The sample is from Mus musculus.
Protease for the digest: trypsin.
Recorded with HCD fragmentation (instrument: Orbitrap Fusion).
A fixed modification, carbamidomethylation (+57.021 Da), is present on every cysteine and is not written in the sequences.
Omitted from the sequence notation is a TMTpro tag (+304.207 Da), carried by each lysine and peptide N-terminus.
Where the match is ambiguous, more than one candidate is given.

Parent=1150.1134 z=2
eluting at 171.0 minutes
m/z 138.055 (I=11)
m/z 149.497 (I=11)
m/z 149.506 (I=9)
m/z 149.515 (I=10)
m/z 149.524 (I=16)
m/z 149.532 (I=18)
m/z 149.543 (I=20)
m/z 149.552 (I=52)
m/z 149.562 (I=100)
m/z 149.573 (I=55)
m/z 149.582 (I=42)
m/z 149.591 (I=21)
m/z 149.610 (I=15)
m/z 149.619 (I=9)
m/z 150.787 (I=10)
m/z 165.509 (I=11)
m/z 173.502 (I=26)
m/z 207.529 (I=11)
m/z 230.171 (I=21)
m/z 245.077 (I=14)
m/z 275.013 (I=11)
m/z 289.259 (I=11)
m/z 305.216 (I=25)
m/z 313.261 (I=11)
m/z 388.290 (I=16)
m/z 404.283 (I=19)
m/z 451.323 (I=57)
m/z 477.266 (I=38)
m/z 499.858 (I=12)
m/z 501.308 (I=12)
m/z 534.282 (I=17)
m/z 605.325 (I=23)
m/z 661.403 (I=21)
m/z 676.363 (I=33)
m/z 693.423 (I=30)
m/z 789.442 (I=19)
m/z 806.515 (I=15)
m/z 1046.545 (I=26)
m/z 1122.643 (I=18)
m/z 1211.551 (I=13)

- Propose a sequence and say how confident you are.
  GDGAALQEMTSQINQK - secure, 99%

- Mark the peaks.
  451.323: y1
693.423: y3
806.515: y4
1122.643: y7
477.266: b2
534.282: b3
605.325: b4
676.363: b5
789.442: b6
1046.545: b8
305.216: cleaved tag

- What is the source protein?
  Pre-rRNA-processing protein TSR2 homolog (Tsr2, Q8C8T8), residues 103 to 118.

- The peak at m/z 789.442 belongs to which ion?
  That peak, m/z 789.442, is b6: the first 6 residues (GDGAAL), charge 1+.

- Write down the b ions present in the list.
  b2, b3, b4, b5, b6 and b8.

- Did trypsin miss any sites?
  No missed sites.